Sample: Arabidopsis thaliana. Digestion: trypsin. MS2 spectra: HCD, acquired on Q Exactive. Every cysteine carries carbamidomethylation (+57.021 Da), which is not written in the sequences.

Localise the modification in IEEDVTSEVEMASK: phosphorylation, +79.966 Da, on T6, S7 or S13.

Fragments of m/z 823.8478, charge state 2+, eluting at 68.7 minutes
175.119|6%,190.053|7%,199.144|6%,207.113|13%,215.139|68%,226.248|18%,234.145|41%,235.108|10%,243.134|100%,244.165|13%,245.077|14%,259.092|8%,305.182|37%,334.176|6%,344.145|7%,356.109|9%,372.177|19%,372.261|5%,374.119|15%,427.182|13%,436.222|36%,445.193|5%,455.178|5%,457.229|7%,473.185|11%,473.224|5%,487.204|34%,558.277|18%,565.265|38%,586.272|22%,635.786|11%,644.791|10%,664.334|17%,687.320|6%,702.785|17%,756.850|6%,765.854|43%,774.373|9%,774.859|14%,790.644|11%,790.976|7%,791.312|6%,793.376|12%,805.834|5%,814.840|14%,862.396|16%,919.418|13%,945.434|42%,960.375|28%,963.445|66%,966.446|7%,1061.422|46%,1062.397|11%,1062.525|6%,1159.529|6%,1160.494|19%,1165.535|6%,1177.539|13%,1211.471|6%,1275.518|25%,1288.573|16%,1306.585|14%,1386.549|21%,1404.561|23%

Checked against b6 at 687.320 and y8 at 960.375: S7 fits, no fit for T6. Take y2 at 234.145, y3 at 305.182 and y5 at 565.265: this evidence fits S7 and not S13. The modified site is S7, giving IEEDVTS[Phospho]EVEMASK.

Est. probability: 0.99
Ion assignments: 215.14 is a2, 234.15 is y2, 243.13 is b2, 245.08 is int ED, 259.09 is int EE, 305.18 is y3, 344.15 is int EDV, 356.11 is int EED-H2O, 372.18 is b3, 374.12 is int EED, 436.22 is y4, 445.19 is int EDVT, 473.19 is int EEDV, 487.20 is b4, 558.28 is a5, 565.27 is y5, 586.27 is b5, 664.33 is y6, 687.32 is b6, 702.79 is y12++, 774.86 is parent-H3PO4++, 793.38 is y7, 814.84 is parent-H2O++, 862.40 is y8-H3PO4, 960.38 is y8, 963.45 is y9-H3PO4, 1061.42 is y9, 1160.49 is y10, 1177.54 is y11-H3PO4, 1211.47 is b10, 1275.52 is y11, 1306.59 is y12-H3PO4, 1386.55 is y12-H2O, 1404.56 is y12